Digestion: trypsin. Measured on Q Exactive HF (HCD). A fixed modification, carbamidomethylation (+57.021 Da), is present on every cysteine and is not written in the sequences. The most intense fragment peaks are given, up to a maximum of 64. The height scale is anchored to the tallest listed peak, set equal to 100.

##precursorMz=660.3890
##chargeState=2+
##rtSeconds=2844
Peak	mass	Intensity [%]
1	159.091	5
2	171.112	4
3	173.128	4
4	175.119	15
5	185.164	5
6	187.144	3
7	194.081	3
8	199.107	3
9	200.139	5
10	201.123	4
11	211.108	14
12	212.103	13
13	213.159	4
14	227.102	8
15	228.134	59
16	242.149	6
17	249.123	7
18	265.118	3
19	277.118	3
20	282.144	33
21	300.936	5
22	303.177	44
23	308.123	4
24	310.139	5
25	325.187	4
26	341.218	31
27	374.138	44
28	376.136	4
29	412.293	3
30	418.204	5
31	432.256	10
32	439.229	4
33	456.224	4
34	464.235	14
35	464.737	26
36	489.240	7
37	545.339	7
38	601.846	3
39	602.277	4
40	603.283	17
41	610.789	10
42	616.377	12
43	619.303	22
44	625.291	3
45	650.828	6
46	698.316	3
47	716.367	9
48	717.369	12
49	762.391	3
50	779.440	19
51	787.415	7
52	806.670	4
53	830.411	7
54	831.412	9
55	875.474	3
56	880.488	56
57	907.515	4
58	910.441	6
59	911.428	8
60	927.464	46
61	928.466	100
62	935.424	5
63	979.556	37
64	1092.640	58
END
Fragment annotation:
ion	m/z
y1 +R	175.119
y4 +GVT	432.256
y5 +I	545.339
y6 +A	616.377
y7 +Y	779.440
y8 +T	880.488
y9 +V	979.556
y10 +L	1092.640
b2 +VQ	228.134
b3 +L	341.218
y11-H2O++	601.846
b2-NH3	211.108
a2	200.139
int(AIG)	242.149
Hits: {"VQLVTYAIGVTR": "near certain"}
Modified residues: none
Formula: C60H102N16O17
Calculated mass: 1318.7609 Da
Share of listed intensity explained: 37%
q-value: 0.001
Measured neutral mass: 1318.763 Da